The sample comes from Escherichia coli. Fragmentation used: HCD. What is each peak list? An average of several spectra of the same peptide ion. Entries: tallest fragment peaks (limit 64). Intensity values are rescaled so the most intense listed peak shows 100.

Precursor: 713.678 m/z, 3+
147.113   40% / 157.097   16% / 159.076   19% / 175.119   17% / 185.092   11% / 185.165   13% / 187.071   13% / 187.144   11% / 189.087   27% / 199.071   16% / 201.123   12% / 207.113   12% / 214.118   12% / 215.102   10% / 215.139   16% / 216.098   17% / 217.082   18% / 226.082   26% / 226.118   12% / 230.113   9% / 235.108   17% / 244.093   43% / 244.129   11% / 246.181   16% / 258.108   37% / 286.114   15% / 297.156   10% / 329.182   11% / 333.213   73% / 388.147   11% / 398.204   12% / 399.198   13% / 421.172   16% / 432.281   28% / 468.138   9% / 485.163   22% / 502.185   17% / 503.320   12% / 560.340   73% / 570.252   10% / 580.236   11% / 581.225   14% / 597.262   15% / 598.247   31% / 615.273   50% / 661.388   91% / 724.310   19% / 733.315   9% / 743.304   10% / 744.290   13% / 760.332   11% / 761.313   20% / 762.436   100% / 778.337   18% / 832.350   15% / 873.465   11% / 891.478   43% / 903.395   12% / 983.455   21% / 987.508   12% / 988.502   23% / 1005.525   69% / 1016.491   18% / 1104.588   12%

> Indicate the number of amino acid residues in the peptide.
The peptide has 21 residues.

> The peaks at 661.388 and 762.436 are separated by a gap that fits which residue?
With a residue mass of 101.048, threonine (T) matches the gap of 101.048.

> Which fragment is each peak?
147.11 -> y1 +K | 246.18 -> y2 +V | 333.21 -> y3 +S | 432.28 -> y4 +V | 503.32 -> y5 +A | 560.34 -> y6 +G | 661.39 -> y7 +T | 762.44 -> y8 +T | 891.48 -> y9 +E | 1005.53 -> y10 +N | 1104.59 -> y11 +V | 217.08 -> b2 +DT | 388.15 -> b4 +NG | 502.19 -> b5 +N | 615.27 -> b6 +L | 778.34 -> b7 +Y | 873.47 -> y9-H2O | 987.51 -> y10-H2O | 988.50 -> y10-NH3 | 199.07 -> b2-H2O | 485.16 -> b5-NH3 | 597.26 -> b6-H2O | 598.25 -> b6-NH3 | 760.33 -> b7-H2O | 761.31 -> b7-NH3 | 832.35 -> b8-NH3 | 189.09 -> a2 | 159.08 -> int(TG) | 187.07 -> int(AD) | 207.11 -> int(YA-CO) | 214.12 -> int(VN) | 215.10 -> int(DV) | 216.10 -> int(TN) | 226.08 -> int(NE-H2O) | 230.11 -> int(TGA) | 235.11 -> int(YA) | 244.09 -> int(NE) | 258.11 -> int(AAD) | 286.11 -> int(NGN) | 329.18 -> int(TGAV) | 399.20 -> int(NGNL) | 421.17 -> int(YAAD)

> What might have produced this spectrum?
DTNGNLYAADVNETTGAVSVK
ID confidence: high, 99%
Alternative assignments: none found

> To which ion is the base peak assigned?
m/z 762.436 corresponds to y8, i.e. the last 8 residues (TTGAVSVK), charge 1+.

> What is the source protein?
Flagellin (fliC, P04949), residues 322 to 342.